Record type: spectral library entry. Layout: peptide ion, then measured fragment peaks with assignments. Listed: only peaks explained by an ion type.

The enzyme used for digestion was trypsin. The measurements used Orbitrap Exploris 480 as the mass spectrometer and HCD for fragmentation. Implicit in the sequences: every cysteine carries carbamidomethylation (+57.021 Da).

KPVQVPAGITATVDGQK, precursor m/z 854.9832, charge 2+
101.071	2	imm. Q
129.102	9	y(1)-H2O
130.086	2	y(1)-NH3
147.113	7	y(1)
169.133	2	PV-CO internal
197.128	2	PV internal
226.155	8	b(2)
228.134	4	VQ internal
275.171	2	y(2)
307.212	10	b(3)-H2O
325.185	12	PVQ internal
325.224	10	b(3)
332.192	22	y(3)
424.253	10	PVQV internal
435.269	2	b(4)-H2O
436.255	8	b(4)-NH3
447.219	9	y(4)
453.281	6	b(4)
524.354	11	a(5)
534.339	3	b(5)-H2O
535.323	11	b(5)-NH3
546.288	4	y(5)
552.349	54	b(5)
573.335	2	b(12)-H2O(2+)
579.311	2	y(12)(2+)
622.870	2	b(13)-H2O(2+)
647.335	5	y(6)
718.376	4	y(7)
720.439	2	b(7)
790.935	7	y(16)(2+)
819.420	7	y(8)
845.978	23	prec-H2O(2+)
846.475	29	prec-NH3(2+)
890.544	6	b(9)
932.507	2	y(9)
989.526	5	y(10)
991.589	3	b(10)
1060.560	3	y(11)
1062.626	4	b(11)
1139.605	4	y(12)-H2O
1140.591	4	y(12)-NH3
1157.614	100	y(12)
1163.687	4	b(12)
1256.680	14	y(13)
1262.746	5	b(13)
1367.718	4	y(14)-NH3
1377.774	14	b(14)
1384.742	9	y(14)
1483.808	8	y(15)
1562.858	4	b(16)
1580.857	4	y(16)
Match confidence: near certain, 99%